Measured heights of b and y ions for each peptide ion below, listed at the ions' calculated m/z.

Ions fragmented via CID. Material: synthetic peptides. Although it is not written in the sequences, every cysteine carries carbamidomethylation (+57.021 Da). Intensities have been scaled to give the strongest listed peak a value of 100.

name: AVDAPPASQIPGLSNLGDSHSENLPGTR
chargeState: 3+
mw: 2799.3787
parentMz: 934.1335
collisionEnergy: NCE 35
Mz: [925.953, 1090.041, 1097.533, 748.858, 792.374, 357.177, 950.494, 1186.080, 982.495, 837.410, 1010.501, 622.320, 430.241, 709.352, 329.188, 786.410, 286.140, 873.442, 657.368, 549.270, 454.230, 1304.684, 1263.117, 551.282, 1382.666, 635.295, 1007.995, 1217.652, 543.325, 1047.547, 437.225, 691.837, 1072.516, 1583.741, 272.166, 1588.833, 1313.641, 1418.727, 1850.899, 276.167]
intensity: [100, 25, 23, 19, 19, 17, 14, 13, 13, 12, 10, 9, 8, 8, 8, 8, 8, 7, 7, 6, 5, 4, 3, 3, 3, 3, 3, 3, 2, 2, 2, 2, 2, 2, 2, 1, 1, 1, 1, 1]
ion: ["y18^2", "y21^2", "y10", "y14^2", "y15^2", "b4", "b10", "b24^2", "y19^2", "b9", "y9", "b7", "y4", "b8", "y6^2", "y7", "b3", "y8", "y6", "y10^2", "b5", "b14", "b26^2", "b6", "y13", "y12^2", "b21^2", "b13", "y5", "b11", "y8^2", "y13^2", "b22^2", "y15", "y5^2", "b17", "b27^2", "b15", "y18", "y2"]

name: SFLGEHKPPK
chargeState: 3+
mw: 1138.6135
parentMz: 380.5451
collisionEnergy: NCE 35
Mz: [453.264, 235.108, 235.160, 396.722, 526.798, 348.192, 341.218, 303.690, 368.211, 497.261, 400.208, 469.313, 606.372, 534.256, 244.166, 448.735, 336.161, 147.113, 405.213, 799.410, 671.315, 171.113, 896.462, 735.415, 792.436]
intensity: [100, 30, 30, 22, 9, 6, 3, 3, 3, 1, 1, 1, 1, 1, 1, 1, 1, 1, 1, 1, 1, 1, 1, 1, 1]
ion: ["y8^2", "b2", "y4^2", "y7^2", "y9^2", "b3", "y3", "y5^2", "y6^2", "b9^2", "b7^2", "y4", "y5", "b5", "y2", "b8^2", "b6^2", "y1", "b4", "b7", "b6", "y3^2", "b8", "y6", "y7"]

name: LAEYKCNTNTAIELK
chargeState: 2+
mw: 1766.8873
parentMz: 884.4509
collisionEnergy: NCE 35
Mz: [1163.573, 727.869, 792.390, 1003.542, 1291.667, 1508.705, 1379.662, 827.909, 788.451, 765.360, 646.337, 1195.541, 502.275, 502.324, 573.361, 389.239, 674.408, 477.234, 314.171, 260.197, 754.856, 1266.578, 605.329, 1094.494, 1454.731, 811.398, 1621.789, 980.451, 889.499, 690.335, 633.793, 598.274, 582.290, 1583.773, 490.729, 445.253]
intensity: [100, 48, 27, 27, 26, 22, 21, 15, 14, 14, 14, 12, 11, 11, 10, 10, 9, 8, 8, 6, 6, 6, 6, 6, 6, 5, 5, 5, 3, 2, 2, 2, 1, 1, 1, 1]
ion: ["y10", "y12^2", "y13^2", "y9", "y11", "b13", "b12", "y14^2", "y7", "b6", "y11^2", "b10", "y9^2", "y4", "y5", "y3", "y6", "b4", "b3", "y2", "b13^2", "b11", "b5", "b9", "y12", "b14^2", "b14", "b8", "y8", "b12^2", "b11^2", "b10^2", "y10^2", "y13", "b8^2", "y8^2"]

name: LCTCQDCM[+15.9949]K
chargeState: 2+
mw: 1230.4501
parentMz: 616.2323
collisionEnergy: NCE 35
Mz: [958.343, 274.122, 454.179, 559.690, 569.206, 857.295, 778.286, 663.259, 697.264, 535.200, 1085.352, 375.170]
intensity: [100, 35, 26, 26, 23, 23, 19, 13, 11, 7, 5, 1]
ion: ["y7", "b2", "y3", "y8^2", "y4", "y6", "b6", "b5", "y5", "b4", "b8", "b3"]

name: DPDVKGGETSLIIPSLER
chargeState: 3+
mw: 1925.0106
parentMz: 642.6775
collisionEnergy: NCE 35
Mz: [601.330, 663.351, 606.809, 550.267, 714.414, 827.499, 301.169, 1099.527, 357.711, 1212.611, 555.277, 504.278, 899.411, 427.182, 986.443, 514.311, 811.935, 711.877, 493.725, 414.253, 1325.695, 750.425, 798.363, 564.835, 612.299, 470.795, 328.114, 417.246, 857.473, 669.320, 940.583, 755.393, 629.356, 876.457, 450.209, 213.087, 686.378, 304.162, 1027.615, 335.164, 306.653, 278.142, 1128.662, 209.126]
intensity: [100, 63, 41, 36, 36, 28, 11, 10, 10, 8, 7, 5, 5, 5, 4, 3, 3, 3, 3, 3, 3, 2, 2, 2, 2, 2, 2, 2, 2, 2, 2, 1, 1, 1, 1, 1, 1, 1, 1, 1, 1, 1, 1, 1]
ion: ["y5", "b13^2", "b12^2", "b11^2", "y6", "y7", "y5^2", "b11", "y6^2", "b12", "b5", "y4", "b9", "b4", "b10", "y9^2", "b16^2", "b14^2", "b10^2", "y7^2", "b13", "y14^2", "b8", "y10^2", "b6", "y8^2", "b3", "y3", "y16^2", "b7", "y8", "b15^2", "y11^2", "b17^2", "b9^2", "b2", "y13^2", "y2", "y9", "b7^2", "b6^2", "b5^2", "y10", "y3^2"]